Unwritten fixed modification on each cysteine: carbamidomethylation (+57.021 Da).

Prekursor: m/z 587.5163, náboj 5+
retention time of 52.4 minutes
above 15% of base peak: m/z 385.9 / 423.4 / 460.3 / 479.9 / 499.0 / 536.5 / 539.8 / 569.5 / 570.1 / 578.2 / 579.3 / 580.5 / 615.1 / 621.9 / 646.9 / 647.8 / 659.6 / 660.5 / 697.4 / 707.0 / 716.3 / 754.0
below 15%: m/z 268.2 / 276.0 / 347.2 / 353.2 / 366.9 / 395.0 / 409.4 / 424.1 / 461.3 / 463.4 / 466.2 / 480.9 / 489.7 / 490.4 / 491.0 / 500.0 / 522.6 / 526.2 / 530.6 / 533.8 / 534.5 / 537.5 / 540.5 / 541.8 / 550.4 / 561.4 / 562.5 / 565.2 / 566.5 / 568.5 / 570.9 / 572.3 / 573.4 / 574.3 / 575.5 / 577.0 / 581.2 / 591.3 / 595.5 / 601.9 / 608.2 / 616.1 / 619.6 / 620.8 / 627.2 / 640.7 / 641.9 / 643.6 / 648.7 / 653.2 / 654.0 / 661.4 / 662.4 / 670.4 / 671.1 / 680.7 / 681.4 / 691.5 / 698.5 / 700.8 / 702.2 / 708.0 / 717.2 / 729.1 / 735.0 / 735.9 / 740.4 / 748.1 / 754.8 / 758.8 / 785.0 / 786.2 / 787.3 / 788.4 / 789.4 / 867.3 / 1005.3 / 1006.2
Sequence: AVRNHPGLLLMDTTFRDAHQSLLATR (near certain, 99%)
Monoisotopic mass: 2932.5454 Da
Error: -0.1 ppm
Share of listed intensity explained: 48%
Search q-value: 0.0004
Species: Homo sapiens
Labelled peaks:
347.2	y3
460.3	y4
573.4	y5
788.4	y7
499.0	y9^2
539.8	y14^3
621.9	y16^3
697.4	y18^3
735.0	y19^3
754.0	y20^3
786.2	y21^3
479.9	b9^2
536.5	b10^2
646.9	b17^3
1005.3	b18^2
716.3	b19^3
423.4	b8^2 or b4-H2O
578.2	b5 or y15^3
659.6	b12^2 or y17^3
461.3	y4 13C
789.4	y7 13C

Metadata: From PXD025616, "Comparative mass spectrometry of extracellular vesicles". Species listed for the study: Homo sapiens and Mus musculus. Experimental condition: treatment: ITGAV immunoprecipitation; extract: anti-ITGAV pull-down with streptavidin magnetic beads. Digestion protease: trypsin. Mass spectrometer: Orbitrap Fusion Lumos. Fragmentation method: CID. MS2 resolution: low (0.5 m/z tolerance).